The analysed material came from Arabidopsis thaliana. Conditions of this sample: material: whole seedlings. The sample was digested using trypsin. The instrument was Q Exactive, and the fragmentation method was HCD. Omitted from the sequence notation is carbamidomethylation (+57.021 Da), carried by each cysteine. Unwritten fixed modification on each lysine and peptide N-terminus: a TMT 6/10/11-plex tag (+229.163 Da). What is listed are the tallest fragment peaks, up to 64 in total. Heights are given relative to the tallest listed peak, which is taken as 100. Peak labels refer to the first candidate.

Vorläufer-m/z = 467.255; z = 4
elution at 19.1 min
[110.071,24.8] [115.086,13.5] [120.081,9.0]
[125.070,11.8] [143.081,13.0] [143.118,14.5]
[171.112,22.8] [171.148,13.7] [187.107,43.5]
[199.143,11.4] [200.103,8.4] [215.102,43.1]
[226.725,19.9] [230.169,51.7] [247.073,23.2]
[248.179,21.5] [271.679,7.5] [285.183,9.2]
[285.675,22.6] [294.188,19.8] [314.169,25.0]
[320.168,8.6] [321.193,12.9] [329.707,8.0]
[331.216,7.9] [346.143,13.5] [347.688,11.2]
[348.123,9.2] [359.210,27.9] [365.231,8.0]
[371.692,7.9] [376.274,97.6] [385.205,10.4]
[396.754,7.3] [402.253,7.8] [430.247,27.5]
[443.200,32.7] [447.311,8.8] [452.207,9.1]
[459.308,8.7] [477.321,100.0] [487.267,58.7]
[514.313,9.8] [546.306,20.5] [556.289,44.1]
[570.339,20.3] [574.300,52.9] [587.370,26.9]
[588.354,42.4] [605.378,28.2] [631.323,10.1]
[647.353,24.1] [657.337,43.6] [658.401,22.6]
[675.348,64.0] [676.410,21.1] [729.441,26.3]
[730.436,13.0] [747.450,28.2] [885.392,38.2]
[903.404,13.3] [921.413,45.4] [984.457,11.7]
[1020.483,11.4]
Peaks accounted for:
* 115.086 = int. AA-28
* 143.081 = int. AA
* 143.118 = int. VA-28
* 171.112 = int. VA
* 171.148 = int. VV-28
* 187.107 = int. DV-28
* 199.143 = int. VV
* 200.103 = int. AQ
* 215.102 = int. DV
* 230.169 = tag ion
* 247.073 = int. MD
* 294.188 = y3-18^2
* 314.169 = int. DVV
* 329.707 = y4-18^2
* 331.216 = a1
* 346.143 = int. MDV
* 348.123 = int. TMD
* 359.210 = b1
* 376.274 = y1
* 385.205 = int. DVVA
* 402.253 = a2
* 430.247 = b2
* 459.308 = y2-18
* 477.321 = y2
* 487.267 = b3
* 546.306 = a4
* 556.289 = b4-18
* 574.300 = b4
* 587.370 = y3-18
* 588.354 = y3-17
* 605.378 = y3
* 647.353 = a5
* 657.337 = b5-18
* 658.401 = y4-18
* 675.348 = b5
* 676.410 = y4
* 729.441 = y5-18
* 730.436 = y5-18 M+1
* 747.450 = y5
* 903.404 = b7-18
* 921.413 = b7
* 1020.483 = b8
Call: EAGSTMDVVAAQTK
Confidence: almost certain, 99%
Chemical formula: C73[13C]8H138N18[15N]2O27S | Monoisotopic mass: 1864.9970 Da | Cleavages seen: 12 of 13 | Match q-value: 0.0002 | Protein's organism: Arabidopsis thaliana | Observed mass: 1864.991 Da | Order not fixed by the main ion series: M6-D7